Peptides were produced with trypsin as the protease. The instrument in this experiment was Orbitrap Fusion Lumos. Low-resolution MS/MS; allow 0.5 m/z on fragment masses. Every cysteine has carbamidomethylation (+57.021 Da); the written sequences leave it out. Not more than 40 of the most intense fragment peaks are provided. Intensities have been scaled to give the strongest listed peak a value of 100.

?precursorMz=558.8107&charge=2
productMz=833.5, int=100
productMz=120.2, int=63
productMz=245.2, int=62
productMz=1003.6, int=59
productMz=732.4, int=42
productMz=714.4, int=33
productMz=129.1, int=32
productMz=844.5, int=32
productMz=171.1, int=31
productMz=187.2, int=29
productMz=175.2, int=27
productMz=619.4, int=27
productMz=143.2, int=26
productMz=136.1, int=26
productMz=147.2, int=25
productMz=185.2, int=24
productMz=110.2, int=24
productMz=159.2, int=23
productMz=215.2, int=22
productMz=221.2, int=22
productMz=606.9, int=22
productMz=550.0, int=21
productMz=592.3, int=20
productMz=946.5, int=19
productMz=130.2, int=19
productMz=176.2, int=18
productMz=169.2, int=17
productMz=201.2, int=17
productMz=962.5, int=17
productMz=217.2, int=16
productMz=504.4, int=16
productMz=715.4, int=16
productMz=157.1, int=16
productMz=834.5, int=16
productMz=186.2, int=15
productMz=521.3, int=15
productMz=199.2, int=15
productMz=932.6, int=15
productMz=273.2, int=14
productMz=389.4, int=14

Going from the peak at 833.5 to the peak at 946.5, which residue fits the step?
The residue matching the gap of 113.0 is leucine or isoleucine (L/I), residue mass 113.1.

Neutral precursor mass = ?
Subtract 1.00728 from the m/z and multiply the result by 2: 1115.607 Da.

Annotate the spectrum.
129.1  y1-18
143.2  a2
147.2  y1
171.1  b2
389.4  y3
504.4  y4
550.0  p-18^2
619.4  y5
732.4  y6
833.5  y7
834.5  y7+i
946.5  y8
1003.6  y9

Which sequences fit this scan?
1. LGITLDDLEK - confident